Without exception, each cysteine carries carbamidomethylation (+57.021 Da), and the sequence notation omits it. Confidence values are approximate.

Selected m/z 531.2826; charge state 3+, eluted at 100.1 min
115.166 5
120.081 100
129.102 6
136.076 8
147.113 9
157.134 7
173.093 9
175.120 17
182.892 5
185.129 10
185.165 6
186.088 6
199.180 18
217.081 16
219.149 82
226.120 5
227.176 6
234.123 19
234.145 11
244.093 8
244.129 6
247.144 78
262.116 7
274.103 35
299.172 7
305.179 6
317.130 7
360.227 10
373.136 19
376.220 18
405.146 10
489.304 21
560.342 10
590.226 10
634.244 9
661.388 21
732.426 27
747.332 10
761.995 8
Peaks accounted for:
147.11 y1
234.15 y2
305.18 y3
376.22 y4
489.30 y5
560.34 y6
661.39 y7
732.43 y8
262.12 b2
634.24 b5
747.33 b6
129.10 y1-H2O
234.12 a2
226.12 int. ATA-H2O
244.13 int. ATA
373.14 int. NEE
120.08 imm F
Putative peptide: NFNEEIIATALAASK 99%
PTMs: none
Molecular formula: C70H114N18O24
Theoretical neutral mass: 1590.8253 Da
Mass error: +0.4 ppm
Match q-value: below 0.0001
Taxon: Paracoccus denitrificans
Precursor neutral mass: 1590.826 Da
Order not shown by the fragments: N1-F2, N3-E5

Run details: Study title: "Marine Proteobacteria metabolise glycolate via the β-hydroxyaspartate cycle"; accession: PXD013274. Sampled organism(s): Paracoccus denitrificans PD1222. Experimental condition: strain: PD1222; material: cells; time: mid-exponential phase; extract: SDS lysate, tryptic peptides (SP3). Digest: trypsin. These spectra were measured on Q Exactive.